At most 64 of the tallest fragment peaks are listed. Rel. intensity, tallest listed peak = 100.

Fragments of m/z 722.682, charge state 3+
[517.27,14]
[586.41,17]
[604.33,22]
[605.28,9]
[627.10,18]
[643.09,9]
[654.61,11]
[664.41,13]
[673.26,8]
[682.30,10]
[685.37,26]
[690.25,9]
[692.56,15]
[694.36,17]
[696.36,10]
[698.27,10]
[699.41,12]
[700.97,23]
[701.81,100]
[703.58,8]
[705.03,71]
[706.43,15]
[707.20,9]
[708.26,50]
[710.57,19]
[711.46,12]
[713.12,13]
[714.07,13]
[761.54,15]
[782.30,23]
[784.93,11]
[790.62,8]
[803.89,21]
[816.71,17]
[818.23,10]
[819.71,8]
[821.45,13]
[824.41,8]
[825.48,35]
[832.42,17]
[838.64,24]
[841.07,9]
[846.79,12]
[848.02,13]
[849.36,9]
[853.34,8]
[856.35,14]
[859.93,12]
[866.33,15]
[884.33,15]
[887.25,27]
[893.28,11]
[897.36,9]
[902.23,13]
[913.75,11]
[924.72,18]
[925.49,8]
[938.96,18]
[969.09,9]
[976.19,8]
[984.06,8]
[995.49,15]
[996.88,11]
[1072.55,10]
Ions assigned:
  517.27 y4
  604.33 y5
  832.42 y7
  995.49 y8
  761.54 y14^2
  976.19 y19^2
  1072.55 b12
  825.48 b17^2
Best candidate: [Carbamidomethyl]-GTGGVDTAAVADVYDISNIDR 30%; GTGGVD[Carbamidomethyl]TAAVADVYDISNIDR 5%

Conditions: The sample was sourced from Mus musculus. Sample conditions: strain: C57BL/6J; material: soleus muscle; treatment: hypergravity. The digestion used trypsin. MS/MS acquired on LTQ Orbitrap Elite. Fragment tolerance: 0.5 m/z.